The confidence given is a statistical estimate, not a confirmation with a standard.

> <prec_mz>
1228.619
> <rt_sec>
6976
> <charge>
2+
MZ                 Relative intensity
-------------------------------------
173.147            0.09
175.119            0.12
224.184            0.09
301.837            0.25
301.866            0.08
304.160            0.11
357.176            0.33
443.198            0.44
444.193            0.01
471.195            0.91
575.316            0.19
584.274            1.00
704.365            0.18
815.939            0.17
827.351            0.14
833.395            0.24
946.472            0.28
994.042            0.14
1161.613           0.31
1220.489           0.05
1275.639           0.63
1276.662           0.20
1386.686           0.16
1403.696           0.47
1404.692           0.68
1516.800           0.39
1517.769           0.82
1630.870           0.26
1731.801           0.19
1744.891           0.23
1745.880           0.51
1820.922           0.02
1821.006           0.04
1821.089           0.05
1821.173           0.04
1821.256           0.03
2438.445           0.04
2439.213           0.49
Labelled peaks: y1 at 175.119, y2 at 304.160, y5 at 575.316, y6 at 704.365, y7 at 833.395, y8 at 946.472, y10 at 1161.613, y11 at 1275.639, y12 at 1403.696, y13 at 1516.800, y15 at 1744.891, b4 at 471.195, b5 at 584.274, b7 at 827.351, y12-NH3 at 1386.686, int. LQD at 357.176, y12 iso1 at 1404.692
Suggested sequence: C(pyrocam)VDILQDILQNSKLEESAIER
Chance of being right: 0.70

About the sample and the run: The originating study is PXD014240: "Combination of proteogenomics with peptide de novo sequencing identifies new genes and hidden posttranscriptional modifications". The sample analysed here came from Sordaria macrospora. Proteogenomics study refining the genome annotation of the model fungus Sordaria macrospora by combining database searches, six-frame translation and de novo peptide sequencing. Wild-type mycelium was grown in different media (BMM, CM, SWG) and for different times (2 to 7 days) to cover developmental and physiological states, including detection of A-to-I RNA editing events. Sample details: strain: R19027 (wild type); genotype: wild type; genome: PRJNA391581; material: mycelium; time: 7 days; medium: BMM liquid medium; method: trypsin digestion, pH 8. The peptides result from digestion with trypsin.